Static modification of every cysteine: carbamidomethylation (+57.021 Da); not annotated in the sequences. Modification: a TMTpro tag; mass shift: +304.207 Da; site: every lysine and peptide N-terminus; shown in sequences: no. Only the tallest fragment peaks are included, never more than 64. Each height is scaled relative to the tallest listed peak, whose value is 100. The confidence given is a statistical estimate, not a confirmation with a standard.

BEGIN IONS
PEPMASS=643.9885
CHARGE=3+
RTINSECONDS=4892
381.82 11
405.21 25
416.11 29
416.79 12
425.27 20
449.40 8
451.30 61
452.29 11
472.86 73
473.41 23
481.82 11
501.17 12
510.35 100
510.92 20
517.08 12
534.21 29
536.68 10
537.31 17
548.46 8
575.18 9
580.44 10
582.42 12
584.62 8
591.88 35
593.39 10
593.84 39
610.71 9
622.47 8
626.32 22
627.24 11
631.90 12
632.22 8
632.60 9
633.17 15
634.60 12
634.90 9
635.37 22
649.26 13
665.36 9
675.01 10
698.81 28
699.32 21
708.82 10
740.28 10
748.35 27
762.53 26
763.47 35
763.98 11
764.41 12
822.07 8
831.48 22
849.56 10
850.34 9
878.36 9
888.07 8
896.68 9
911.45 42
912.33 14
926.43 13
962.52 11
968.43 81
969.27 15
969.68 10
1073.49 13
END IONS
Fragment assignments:
y3 +N(deam)DR: 405.21
y4 +E: 534.21
y6 +DV: 748.35
y7 +Y: 911.45
y8 +G: 968.43
b4: 762.53
b5 +S: 849.56
b6 +L: 962.52
b7^2 +G: 510.35
b8^2 +Y: 591.88
b11^2 +DVE: 763.47
b13^2 +N(deam)D: 878.36
b5-H2O: 831.48
y7+i: 912.33
y8+i: 969.27
Assignment: ACLISLGYDVEN(deam)DR (very likely)
PTMs: deamidation on N12
Theoretical neutral mass: 1928.9474 Da
Bond coverage: 8 of 13
Organism: Homo sapiens
Order taken from the database: A1-I4, D9-V10, N12-D13

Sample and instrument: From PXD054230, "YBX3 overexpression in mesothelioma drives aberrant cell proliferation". The sample comes from Homo sapiens. Experimental condition: material: cultured cells; mixed conditions: mesothelioma patient-derived cell lines 7T, 8T, 13T and healthy primary control cells. Digestion: trypsin. Data were collected with CID fragmentation on Orbitrap Fusion Lumos. Fragments were measured at unit resolution, so match them within 0.5 m/z.